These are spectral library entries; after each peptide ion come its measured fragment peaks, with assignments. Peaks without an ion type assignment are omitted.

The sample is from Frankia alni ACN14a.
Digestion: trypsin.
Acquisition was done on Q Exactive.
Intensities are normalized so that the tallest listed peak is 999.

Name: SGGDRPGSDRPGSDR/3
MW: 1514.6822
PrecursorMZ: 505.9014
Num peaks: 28
112.088 124 R-NH3 immonium
117.067 129 a2
145.061 237 b2
158.093 58 y1-NH3
175.119 999 y1
202.082 35 b3
266.130 151 y5²⁺
335.175 35 y6-H2O²⁺
344.181 663 y6²⁺
357.141 62 internal PGSD
434.200 92 y4
445.212 66 y8²⁺
473.211 184 b5
473.720 67 y9²⁺
493.227 476 b10²⁺
499.900 233 precursor-H2O³⁺
500.228 465 precursor-NH3³⁺
513.245 192 y5-H2O
513.740 93 y10-NH3²⁺
522.247 726 y10²⁺
531.253 686 y5
591.786 65 y11-NH3²⁺
649.297 81 y12-NH3²⁺
671.293 821 b14²⁺
677.809 355 y13-NH3²⁺
706.321 415 y14-NH3²⁺
829.345 420 b9
968.425 67 b10-NH3
Match confidence: firm

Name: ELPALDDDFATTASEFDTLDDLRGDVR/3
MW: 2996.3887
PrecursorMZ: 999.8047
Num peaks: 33
215.139 276 a2
243.134 81 b2
274.187 999 y2
282.181 134 internal LPA
322.176 121 b3-H2O
358.214 63 y6²⁺
393.213 86 b4-H2O
397.207 211 internal PALD
411.224 67 b4
415.727 37 y7²⁺
442.240 47 internal DLRG
512.236 120 internal PALDD
580.307 99 y10²⁺
627.262 132 internal PALDDD
711.354 36 y12²⁺
715.421 174 y6
819.396 66 y14²⁺
830.448 126 y7
854.911 81 y15²⁺
905.436 131 y16²⁺
955.960 238 y17²⁺
991.477 275 y18²⁺
1065.012 276 y19²⁺
1122.529 207 y20²⁺
1159.607 108 y10
1171.532 35 y21-NH3²⁺
1180.045 257 y21²⁺
1228.552 37 y22-H2O²⁺
1229.048 61 y22-NH3²⁺
1237.563 429 y22²⁺
1285.588 35 y23-NH3²⁺
1294.107 286 y23²⁺
1369.633 34 y25-NH3²⁺
Match confidence: firm